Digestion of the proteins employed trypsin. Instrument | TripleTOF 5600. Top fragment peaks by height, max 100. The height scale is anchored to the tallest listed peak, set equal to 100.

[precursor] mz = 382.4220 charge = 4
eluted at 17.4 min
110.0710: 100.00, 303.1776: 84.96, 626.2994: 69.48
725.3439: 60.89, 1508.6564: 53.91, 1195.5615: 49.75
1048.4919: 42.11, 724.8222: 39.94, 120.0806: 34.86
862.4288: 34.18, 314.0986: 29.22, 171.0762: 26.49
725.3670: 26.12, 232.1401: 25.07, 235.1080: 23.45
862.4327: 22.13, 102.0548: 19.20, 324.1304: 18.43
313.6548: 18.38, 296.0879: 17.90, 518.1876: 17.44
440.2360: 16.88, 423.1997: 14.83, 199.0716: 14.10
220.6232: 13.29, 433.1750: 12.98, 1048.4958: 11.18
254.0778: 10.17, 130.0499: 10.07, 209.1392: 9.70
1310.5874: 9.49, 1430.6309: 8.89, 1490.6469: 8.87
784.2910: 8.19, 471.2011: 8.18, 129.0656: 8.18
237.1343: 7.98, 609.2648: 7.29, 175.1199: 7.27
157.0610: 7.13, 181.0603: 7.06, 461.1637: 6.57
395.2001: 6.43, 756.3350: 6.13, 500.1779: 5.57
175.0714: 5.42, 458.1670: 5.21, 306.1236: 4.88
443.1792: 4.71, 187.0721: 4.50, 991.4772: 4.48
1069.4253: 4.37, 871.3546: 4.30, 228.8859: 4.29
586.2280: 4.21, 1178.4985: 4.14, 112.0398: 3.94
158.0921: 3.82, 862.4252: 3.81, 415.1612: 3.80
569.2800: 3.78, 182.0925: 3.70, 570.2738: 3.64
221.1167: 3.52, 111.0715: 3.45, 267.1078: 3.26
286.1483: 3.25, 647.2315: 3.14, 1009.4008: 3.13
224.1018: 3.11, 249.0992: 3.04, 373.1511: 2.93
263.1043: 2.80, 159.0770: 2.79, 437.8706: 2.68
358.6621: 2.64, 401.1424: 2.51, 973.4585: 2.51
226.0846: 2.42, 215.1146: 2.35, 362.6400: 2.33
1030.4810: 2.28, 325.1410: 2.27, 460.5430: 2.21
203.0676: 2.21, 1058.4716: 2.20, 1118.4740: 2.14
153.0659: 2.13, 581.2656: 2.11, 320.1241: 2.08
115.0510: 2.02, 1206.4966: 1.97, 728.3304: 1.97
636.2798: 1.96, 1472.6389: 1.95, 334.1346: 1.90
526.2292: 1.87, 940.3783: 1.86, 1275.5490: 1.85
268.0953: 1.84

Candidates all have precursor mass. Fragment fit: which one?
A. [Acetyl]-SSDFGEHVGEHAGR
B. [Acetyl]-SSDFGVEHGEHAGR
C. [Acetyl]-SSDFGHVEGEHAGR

It's A: [Acetyl]-SSDFGEHVGEHAGR. Matched b and y ions: 15 for A, 13 for B and 13 for C.

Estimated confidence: 0.99
Explained peaks: y1 = 175.1199, y2 = 232.1401, y3 = 303.1776, y4 = 440.2360, y4++ = 220.6232, y5 = 569.2800, y6 = 626.2994, y6++ = 313.6548, y7 = 725.3670, y8 = 862.4288, y9 = 991.4772, y10 = 1048.4919, y11 = 1195.5615, y12 = 1310.5874, b1 = 130.0499, y1-NH3 = 158.0921, y2-NH3 = 215.1146, y3-NH3 = 286.1483, y8-NH3++ = 423.1997, y9-H2O = 973.4585, y10-H2O = 1030.4810, b2-H2O = 199.0716, b3-H2O = 314.0986, b4-H2O = 461.1637, b5-H2O = 518.1876, b6-H2O = 647.2315, b7-H2O = 784.2910, b9-H2O = 940.3783, b10-H2O = 1069.4253, a1 = 102.0548, internal AG = 129.0656, internal GE-CO = 159.0770, internal SD-CO = 175.0714, internal GE = 187.0721, internal SD = 203.0676, internal HV-CO = 209.1392, internal DF-CO = 235.1080, internal HV = 237.1343, internal EH-H2O = 249.0992, internal DF = 263.1043, internal EH = 267.1078, internal DFG = 320.1241, internal GEH = 324.1304, internal FGEH = 471.2011, imm(H) = 110.0710, imm(F) = 120.0806